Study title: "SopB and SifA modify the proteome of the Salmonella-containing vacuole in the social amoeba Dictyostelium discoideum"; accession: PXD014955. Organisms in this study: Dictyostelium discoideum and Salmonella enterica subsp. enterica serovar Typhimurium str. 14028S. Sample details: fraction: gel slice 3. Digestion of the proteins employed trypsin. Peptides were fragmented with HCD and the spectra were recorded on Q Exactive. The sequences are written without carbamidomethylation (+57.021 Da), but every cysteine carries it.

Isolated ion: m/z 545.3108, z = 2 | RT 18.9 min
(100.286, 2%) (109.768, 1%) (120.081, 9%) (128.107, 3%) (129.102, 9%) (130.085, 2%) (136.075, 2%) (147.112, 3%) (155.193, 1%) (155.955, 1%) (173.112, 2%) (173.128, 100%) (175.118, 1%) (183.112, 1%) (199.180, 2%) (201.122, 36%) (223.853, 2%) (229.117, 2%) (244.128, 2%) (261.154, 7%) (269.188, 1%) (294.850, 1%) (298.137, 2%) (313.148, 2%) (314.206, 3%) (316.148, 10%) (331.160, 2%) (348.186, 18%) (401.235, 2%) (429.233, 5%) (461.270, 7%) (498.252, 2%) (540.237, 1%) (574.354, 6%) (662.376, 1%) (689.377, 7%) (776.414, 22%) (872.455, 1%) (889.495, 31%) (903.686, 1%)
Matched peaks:
- y(1), 147.112
- y(2), 261.154
- y(3), 348.186
- y(4), 461.270
- y(5), 574.354
- y(6), 689.377
- y(7), 776.414
- y(8), 889.495
- b(2), 201.122
- b(3), 314.206
- b(4), 401.235
- y(1)-H2O, 129.102
- y(1)-NH3, 130.085
- y(2)-NH3, 244.128
- y(3)-NH3, 331.160
- b(2)-H2O, 183.112
- b(5)-H2O, 498.252
- a(2), 173.128
- int. DL, 229.117
- int. LSD-H2O, 298.137
- int. LSD, 316.148
- int. ILSD, 429.233
Shortlist:
#1 SILSDLLSNK - 99%
Mods: none; Calculated mass: 1088.6077 Da; Explained intensity: 89%; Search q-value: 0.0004; Measured neutral mass: 1088.607 Da